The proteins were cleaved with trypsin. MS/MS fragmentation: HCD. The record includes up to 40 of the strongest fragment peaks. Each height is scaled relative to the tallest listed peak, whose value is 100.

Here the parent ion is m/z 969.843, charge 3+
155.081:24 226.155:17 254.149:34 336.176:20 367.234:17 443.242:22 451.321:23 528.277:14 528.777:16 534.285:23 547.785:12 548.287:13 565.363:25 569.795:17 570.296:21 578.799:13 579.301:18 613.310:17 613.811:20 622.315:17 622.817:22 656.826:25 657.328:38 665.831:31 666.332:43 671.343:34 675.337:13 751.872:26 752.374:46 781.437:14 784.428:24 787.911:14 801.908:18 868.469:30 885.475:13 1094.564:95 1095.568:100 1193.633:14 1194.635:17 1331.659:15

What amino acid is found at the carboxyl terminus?
Lysine [K].

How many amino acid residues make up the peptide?
Number of residues: 22.

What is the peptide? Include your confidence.
1. [+304.2071]-NDHLTSTTSSPGVIVPESSENK[+304.2071] | very high

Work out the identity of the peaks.
155.081	internal PG
254.149	internal PGV
336.176	b3^2
367.234	internal PGVI
443.242	b5^2
451.321	y1
528.277	b7-H2O^2
528.777	b7-H2O^2 isotope
534.285	b2
547.785	y7^2
548.287	y7^2 isotope
565.363	y2
578.799	b8-H2O^2
579.301	b8-H2O^2 isotope
622.315	b9-H2O^2
622.817	b9-H2O^2 isotope
665.831	b10-H2O^2
666.332	b10-H2O^2 isotope
671.343	b3
751.872	b12^2
752.374	b12^2 isotope
781.437	y4
784.428	b4
868.469	y5
885.475	b5
1094.564	y7
1095.568	y7 isotope
1193.633	y8
1194.635	y8 isotope

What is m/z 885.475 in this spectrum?
mz=885.475; ion=b5; description=the first 5 residues (NDHLT), charge 1+

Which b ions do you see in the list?
b2, b3, b4, b5 and b12.

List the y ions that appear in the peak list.
y1, y2, y4, y5, y7 and y8.

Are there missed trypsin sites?
No, none.